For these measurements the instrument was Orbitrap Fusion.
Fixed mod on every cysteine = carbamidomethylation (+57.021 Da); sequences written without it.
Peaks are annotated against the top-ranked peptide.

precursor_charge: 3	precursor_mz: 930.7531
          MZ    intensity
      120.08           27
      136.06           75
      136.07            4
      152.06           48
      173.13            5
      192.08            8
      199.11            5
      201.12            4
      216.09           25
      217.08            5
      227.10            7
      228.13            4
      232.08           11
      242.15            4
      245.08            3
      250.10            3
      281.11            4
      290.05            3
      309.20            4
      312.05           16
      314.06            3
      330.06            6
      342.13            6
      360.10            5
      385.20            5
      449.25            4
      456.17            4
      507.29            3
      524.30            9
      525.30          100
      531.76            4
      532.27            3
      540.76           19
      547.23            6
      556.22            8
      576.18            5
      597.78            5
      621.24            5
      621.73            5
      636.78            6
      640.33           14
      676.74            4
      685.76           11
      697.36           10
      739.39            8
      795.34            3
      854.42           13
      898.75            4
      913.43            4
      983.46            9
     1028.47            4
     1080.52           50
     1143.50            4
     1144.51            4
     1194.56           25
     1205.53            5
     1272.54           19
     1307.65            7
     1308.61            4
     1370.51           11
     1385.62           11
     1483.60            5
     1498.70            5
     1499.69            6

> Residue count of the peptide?
A total of 24 residues.

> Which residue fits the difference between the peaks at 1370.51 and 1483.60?
The gap is 113.09, which matches leucine or isoleucine (L/I), residue mass 113.08.

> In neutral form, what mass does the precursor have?
Using (m/z − 1.00728) × 3, the mass is 2789.237 Da.

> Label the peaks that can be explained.
120.08 [imm(F)]; 173.13 [int(VT-CO)]; 199.11 [int(PE-CO)]; 201.12 [int(VT)]; 217.08 [int(SE)]; 227.10 [int(PE)]; 228.13 [int(IN)]; 242.15 [y2]; 245.08 [int(ED)]; 342.13 [int(PED)]; 360.10 [int(EDD)]; 449.25 [b4-H3PO4]; 456.17 [int(NPED)]; 525.30 [y5]; 531.76 [y10-H2O^2+]; 532.27 [y10-H2O^2+ iso1]; 540.76 [y10^2+]; 547.23 [b4]; 556.22 [int(PEDVD)]; 597.78 [y11^2+]; 621.24 [b10^2+]; 621.73 [b10^2+ iso1]; 636.78 [b11-H3PO4^2+]; 640.33 [y6]; 685.76 [b11^2+]; 697.36 [b6-H3PO4]; 739.39 [y7]; 795.34 [b6]; 854.42 [y8]; 913.43 [b8-H3PO4]; 983.46 [y9]; 1028.47 [b9-H3PO4]; 1080.52 [y10]; 1143.50 [b10-H3PO4]; 1144.51 [b10-H3PO4 iso1]; 1194.56 [y11]; 1272.54 [b11-H3PO4]; 1307.65 [y12]; 1370.51 [b11]; 1385.62 [b12-H3PO4]; 1483.60 [b12]; 1498.70 [b13-H3PO4]; 1499.69 [b13-H3PO4 iso1]

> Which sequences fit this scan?
NS[Phospho]R[Label:13C(6)15N(4)]VTFSEDDEIINPEDVDPSVGR[Label:13C(6)15N(4)]
Certainty: 0.95
Other candidates: none found

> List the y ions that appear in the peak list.
y2, y5, y6, y7, y8, y9, y10, y11 and y12.